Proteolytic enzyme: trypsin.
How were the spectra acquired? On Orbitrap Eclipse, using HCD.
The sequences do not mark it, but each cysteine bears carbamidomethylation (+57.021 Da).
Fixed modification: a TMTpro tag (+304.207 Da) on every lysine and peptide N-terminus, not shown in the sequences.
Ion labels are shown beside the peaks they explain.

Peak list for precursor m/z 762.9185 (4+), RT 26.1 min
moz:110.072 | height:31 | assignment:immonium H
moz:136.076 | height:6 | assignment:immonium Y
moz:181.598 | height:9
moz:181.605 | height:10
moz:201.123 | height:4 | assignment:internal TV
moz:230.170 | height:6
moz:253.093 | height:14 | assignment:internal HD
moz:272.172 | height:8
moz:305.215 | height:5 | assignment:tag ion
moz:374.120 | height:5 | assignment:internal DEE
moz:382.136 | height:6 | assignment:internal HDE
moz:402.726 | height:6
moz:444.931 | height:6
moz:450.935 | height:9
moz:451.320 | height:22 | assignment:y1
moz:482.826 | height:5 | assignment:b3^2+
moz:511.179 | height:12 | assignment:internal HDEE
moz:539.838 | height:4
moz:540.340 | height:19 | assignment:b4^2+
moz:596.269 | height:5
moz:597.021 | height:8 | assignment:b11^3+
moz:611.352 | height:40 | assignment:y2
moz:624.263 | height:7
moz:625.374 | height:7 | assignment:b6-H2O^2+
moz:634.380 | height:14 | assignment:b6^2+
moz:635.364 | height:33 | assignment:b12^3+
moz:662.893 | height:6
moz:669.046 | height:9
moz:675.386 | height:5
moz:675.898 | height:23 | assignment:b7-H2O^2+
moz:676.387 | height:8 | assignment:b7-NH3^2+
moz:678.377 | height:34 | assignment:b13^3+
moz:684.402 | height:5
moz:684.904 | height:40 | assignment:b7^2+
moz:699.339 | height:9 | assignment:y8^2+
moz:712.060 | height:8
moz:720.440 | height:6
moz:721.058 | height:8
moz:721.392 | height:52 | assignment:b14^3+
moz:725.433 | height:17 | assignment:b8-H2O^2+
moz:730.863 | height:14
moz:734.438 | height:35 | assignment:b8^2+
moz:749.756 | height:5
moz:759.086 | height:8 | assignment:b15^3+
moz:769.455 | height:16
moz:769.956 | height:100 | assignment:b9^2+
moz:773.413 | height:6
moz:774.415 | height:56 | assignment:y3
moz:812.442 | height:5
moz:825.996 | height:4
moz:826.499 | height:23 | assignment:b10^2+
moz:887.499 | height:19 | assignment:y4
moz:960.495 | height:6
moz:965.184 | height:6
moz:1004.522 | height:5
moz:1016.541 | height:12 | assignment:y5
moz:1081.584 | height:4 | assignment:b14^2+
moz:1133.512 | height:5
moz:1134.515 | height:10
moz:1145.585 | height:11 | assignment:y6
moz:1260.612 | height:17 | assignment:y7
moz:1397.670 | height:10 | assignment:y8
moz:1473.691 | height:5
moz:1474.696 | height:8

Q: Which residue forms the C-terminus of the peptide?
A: Lysine (K)

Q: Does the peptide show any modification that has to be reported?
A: Negative.

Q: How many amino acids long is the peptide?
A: Residue count: 18.

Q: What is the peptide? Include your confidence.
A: KNLDSTTVAIHDEEIYCK, very strong

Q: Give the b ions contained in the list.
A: b3, b4, b6, b7, b8, b9, b10, b11, b12, b13, b14 and b15.

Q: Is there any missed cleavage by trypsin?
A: Number missed: 1, directly after K1.